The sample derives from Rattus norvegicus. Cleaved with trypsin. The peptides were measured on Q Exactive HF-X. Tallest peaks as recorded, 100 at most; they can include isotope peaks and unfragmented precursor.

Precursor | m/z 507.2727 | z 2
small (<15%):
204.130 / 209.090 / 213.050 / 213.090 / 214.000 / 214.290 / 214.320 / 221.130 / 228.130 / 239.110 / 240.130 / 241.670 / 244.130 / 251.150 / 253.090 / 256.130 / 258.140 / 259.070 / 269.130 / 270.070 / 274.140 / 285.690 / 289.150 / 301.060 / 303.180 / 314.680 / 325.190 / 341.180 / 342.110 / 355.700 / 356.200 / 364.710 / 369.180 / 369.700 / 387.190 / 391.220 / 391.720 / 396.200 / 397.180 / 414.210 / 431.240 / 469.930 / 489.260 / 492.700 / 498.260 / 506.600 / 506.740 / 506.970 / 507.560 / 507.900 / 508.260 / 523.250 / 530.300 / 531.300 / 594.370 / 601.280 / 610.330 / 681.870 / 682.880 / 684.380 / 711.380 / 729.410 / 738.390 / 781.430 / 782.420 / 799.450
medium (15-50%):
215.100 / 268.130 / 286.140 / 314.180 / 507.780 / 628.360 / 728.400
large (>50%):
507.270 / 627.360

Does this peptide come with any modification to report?
Reportable modification: yes; acetylation on the N-terminus.

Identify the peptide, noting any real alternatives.
1. [Acetyl]-ATATPVQQR | firm

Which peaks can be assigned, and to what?
215.100  b2
256.130  int(TAT-H2O)
258.140  a3
268.130  b3-H2O
274.140  int(TAT)
286.140  b3
303.180  y2
314.180  y5++
314.680  y5++ iso1
325.190  int(PVQ)
355.700  y6-H2O++
356.200  y6-H2O++ iso1
364.710  y6++
369.180  b4-H2O
387.190  b4
391.220  y7-H2O++
391.720  y7-H2O++ iso1
414.210  y3-NH3
431.240  y3
498.260  prec-H2O++
530.300  y4
531.300  y4 iso1
610.330  y5-NH3
627.360  y5
628.360  y5 iso1
711.380  b7
728.400  y6
729.410  y6 iso1
781.430  y7-H2O
782.420  y7-NH3
799.450  y7

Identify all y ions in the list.
y2, y3, y4, y5, y6 and y7.

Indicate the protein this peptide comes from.
Lamin-B1 (Lmnb1, P70615), residues 2 to 10 (not unique: other genes encoding it, 1).

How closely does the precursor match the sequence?
The m/z should be 507.2724 in theory, so the error is +0.7 ppm.